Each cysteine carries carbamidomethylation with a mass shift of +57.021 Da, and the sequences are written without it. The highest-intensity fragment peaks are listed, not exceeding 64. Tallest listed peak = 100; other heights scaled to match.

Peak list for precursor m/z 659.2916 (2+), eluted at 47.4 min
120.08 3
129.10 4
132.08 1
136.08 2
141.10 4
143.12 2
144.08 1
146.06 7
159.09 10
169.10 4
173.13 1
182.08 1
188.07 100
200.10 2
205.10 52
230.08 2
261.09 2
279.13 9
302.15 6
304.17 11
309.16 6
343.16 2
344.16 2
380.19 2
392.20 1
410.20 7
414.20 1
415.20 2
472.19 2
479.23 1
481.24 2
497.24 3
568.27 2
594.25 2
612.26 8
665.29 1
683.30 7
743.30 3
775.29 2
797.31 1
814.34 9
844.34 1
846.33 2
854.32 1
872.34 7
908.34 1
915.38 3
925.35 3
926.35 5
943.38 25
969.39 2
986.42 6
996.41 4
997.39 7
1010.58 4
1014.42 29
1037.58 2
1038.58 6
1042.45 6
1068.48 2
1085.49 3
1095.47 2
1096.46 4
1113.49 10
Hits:
1. APPNTSDMEAVW	98%
Modifications: none | Elemental formula: C57H84N14O20S | Theoretical neutral mass: 1316.5707 Da | Error: -1.6 ppm | Cleavages seen: 9 of 11 | Protein's organism: Homo sapiens | Measured neutral mass: 1316.569 Da
What each peak is: 205.10 = y1, 1014.42 = b10, 943.38 = b9, 304.17 = y2, 159.09 = immonium W, 1113.49 = b11, 814.34 = b8, 612.26 = internal PPNTSD, 410.20 = internal PPNT, 997.39 = b10-NH3, 683.30 = b7, 309.16 = internal PPN, 986.42 = a10, 926.35 = b9-NH3, 996.41 = b10-H2O, 141.10 = a2, 169.10 = b2, 1096.46 = b11-NH3, 1085.49 = a11, 915.38 = a9, 481.24 = b5, 1095.47 = b11-H2O, 380.19 = b4, 261.09 = internal ME, 568.27 = b6, 797.31 = b8-NH3, 665.29 = b7-H2O

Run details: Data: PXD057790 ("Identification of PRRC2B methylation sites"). Organism: Homo sapiens. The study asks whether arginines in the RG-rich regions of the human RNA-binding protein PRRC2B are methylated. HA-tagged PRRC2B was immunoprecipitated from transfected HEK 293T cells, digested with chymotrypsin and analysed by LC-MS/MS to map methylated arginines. The sample was digested using chymotrypsin. The measurements used Q Exactive as the mass spectrometer and HCD for fragmentation.